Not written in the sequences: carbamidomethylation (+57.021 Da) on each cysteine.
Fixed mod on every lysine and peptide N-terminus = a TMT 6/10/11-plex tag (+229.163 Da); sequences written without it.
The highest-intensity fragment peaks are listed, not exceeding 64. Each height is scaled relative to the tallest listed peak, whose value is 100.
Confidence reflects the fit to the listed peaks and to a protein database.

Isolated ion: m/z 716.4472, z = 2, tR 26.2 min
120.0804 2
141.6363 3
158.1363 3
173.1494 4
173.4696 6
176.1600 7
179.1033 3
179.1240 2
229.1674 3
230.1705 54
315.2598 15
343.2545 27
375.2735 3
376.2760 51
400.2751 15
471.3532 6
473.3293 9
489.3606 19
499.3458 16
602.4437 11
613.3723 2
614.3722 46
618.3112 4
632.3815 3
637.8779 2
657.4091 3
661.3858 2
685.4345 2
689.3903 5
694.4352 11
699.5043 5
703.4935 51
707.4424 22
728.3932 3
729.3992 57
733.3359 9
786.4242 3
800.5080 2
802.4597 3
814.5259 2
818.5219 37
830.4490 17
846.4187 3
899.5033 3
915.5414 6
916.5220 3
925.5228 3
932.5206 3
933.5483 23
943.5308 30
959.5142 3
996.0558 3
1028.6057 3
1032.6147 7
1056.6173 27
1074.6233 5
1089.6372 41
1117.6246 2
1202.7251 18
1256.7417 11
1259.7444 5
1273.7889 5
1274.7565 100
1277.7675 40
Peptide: LGVDDTLIK [99%]
Modified residues: only the fixed ones | Intensity explained: 66% | Backbone bonds with an ion: 8 of 8 | Source protein: NAD(P)-binding domain-containing protein (CHLRE_06g279850v5, A0A2K3DPM9) | Residues: 198-206 | Observed mass: 1430.880 Da | Order not shown by the fragments: none
Fragment matches:
  729.3992 b5
  230.1705 tag ion
  703.4935 y4
  376.2760 y1
  614.3722 b4
  1089.6372 y8
  818.5219 y5
  943.5308 b7
  1056.6173 b8
  343.2545 b1
  933.5483 y6
  707.4424 prec-H2O 2+
  489.3606 y2
  830.4490 b6
  499.3458 b3
  315.2598 a1
  400.2751 b2
  602.4437 y3
  1032.6147 y7
  471.3532 a3
  915.5414 y6-H2O
  916.5220 y6-NH3
  925.5228 b7-H2O
  800.5080 y5-H2O

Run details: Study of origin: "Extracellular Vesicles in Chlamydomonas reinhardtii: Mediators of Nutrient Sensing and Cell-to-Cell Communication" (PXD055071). Sample origin: Chlamydomonas reinhardtii. Cells grown in TAP or nitrogen-free TAP under continuous light at 25 °C; extracellular vesicles isolated from culture medium and proteins analysed by LC-MS/MS on an Orbitrap Fusion. Recorded for this sample: material: extracellular vesicles from culture medium. Cleaved with trypsin. MS instrument: Orbitrap Fusion | fragmentation: HCD.